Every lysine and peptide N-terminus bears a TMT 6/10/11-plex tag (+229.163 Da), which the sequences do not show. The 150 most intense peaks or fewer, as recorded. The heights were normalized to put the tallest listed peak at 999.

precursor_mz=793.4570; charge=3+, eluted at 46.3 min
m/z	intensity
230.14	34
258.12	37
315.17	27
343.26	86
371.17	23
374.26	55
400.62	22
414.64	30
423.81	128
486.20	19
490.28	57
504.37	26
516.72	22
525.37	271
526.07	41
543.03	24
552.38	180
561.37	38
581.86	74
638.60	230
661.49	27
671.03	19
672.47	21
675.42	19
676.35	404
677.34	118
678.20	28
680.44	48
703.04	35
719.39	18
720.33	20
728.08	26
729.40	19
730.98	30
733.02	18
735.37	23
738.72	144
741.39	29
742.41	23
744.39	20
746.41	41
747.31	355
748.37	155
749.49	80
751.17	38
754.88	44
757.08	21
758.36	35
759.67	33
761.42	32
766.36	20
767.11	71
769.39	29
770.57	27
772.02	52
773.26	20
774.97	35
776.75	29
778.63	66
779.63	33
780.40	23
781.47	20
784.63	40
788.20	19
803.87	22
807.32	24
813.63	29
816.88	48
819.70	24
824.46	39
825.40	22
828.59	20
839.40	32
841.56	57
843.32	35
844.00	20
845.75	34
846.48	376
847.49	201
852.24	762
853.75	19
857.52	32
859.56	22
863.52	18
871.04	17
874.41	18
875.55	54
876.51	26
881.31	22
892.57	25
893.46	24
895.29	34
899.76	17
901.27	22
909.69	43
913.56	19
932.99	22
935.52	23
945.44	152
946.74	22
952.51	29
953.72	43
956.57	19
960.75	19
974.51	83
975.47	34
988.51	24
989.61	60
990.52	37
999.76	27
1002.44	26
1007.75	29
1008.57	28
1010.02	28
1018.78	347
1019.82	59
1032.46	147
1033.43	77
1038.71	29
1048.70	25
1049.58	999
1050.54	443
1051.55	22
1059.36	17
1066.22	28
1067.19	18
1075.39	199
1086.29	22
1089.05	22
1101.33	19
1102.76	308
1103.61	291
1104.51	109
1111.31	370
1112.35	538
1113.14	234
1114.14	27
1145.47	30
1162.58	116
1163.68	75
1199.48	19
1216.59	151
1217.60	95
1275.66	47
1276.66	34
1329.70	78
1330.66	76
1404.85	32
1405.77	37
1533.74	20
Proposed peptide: LFADAVQELLPQYKER
Est. probability: 99%
Elemental formula: C104[13C]8H178N24[15N]2O30; Calculated mass: 2377.3411 Da; Mass error: +3.4 ppm; Bond coverage: 14 of 15; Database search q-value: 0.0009; Protein: DNA replication licensing factor MCM7 (MCM7, P33993); Protein positions: 76-91
Annotated peaks: {"1049.58": "y6", "852.24": "y12(2+)", "1050.54": "y6 13C", "676.35": "b4", "846.48": "b6", "747.31": "b5", "1018.78": "y15(2+)", "1102.76": "b15(2+)", "525.37": "y6(2+)", "638.60": "y8(2+)", "847.49": "b6 13C", "552.38": "b8(2+)", "748.37": "b5 13C", "945.44": "y14(2+)", "1216.59": "b9", "1032.46": "y6-17", "423.81": "b6(2+)", "677.34": "b4 13C", "1162.58": "y7", "1217.60": "b9 13C", "343.26": "b1", "974.51": "b7", "1329.70": "b10", "1033.43": "y6-17 13C", "1330.66": "b10 13C", "1163.68": "y7 13C", "490.28": "b2", "1275.66": "y8", "824.46": "y4", "561.37": "b3", "1276.66": "y8 13C", "975.47": "b7 13C", "1404.85": "y9", "952.51": "y5", "661.49": "y3", "825.40": "y4 13C"}

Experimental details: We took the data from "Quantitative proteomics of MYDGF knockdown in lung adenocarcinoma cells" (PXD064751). Sample source (organism): Homo sapiens. Protease: trypsin. The instrument in this experiment was Orbitrap Fusion Lumos; ions were fragmented by CID. The fragment scans are low resolution (about ±0.5 m/z).